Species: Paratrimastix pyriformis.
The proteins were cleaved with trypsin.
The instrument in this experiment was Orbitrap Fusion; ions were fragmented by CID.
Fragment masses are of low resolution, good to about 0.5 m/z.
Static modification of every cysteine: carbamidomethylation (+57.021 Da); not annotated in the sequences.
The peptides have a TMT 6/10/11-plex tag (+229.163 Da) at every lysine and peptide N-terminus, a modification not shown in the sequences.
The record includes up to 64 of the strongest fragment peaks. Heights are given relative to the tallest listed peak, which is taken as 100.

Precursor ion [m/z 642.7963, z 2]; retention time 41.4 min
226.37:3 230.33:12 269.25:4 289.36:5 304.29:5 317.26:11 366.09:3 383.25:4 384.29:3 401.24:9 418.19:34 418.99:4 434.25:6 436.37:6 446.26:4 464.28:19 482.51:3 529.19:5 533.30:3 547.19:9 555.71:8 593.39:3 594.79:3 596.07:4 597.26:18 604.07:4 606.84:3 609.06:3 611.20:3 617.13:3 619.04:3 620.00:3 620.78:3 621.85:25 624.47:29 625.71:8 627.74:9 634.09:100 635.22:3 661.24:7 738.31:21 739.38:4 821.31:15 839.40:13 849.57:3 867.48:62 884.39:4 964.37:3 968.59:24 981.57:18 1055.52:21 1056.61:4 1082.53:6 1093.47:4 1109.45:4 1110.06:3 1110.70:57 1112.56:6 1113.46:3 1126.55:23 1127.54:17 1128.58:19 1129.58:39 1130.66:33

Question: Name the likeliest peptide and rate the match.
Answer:
* SFCNENER, probability 99%

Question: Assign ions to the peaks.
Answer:
y(2)+: 304.29
y(3)+: 418.19
y(4)+: 547.19
y(5)+: 661.24
y(6)+: 821.31
y(7)+: 968.59
b(1)+: 317.26
b(2)+: 464.28
b(3)+: 624.47
b(4)+: 738.31
b(5)+: 867.48
b(6)+: 981.57
b(7)+: 1110.70
y(3)-NH3+: 401.24
y(4)-H2O+: 529.19
b(2)-H2O+: 446.26
b(5)-H2O+: 849.57
b(6)-NH3+: 964.37
b(7)-NH3+: 1093.47
a(1)+: 289.36
a(2)+: 436.37
a(5)+: 839.40
a(7)+: 1082.53
p-H2O++: 634.09
y(3)+ isotope: 418.99
b(4)+ isotope: 739.38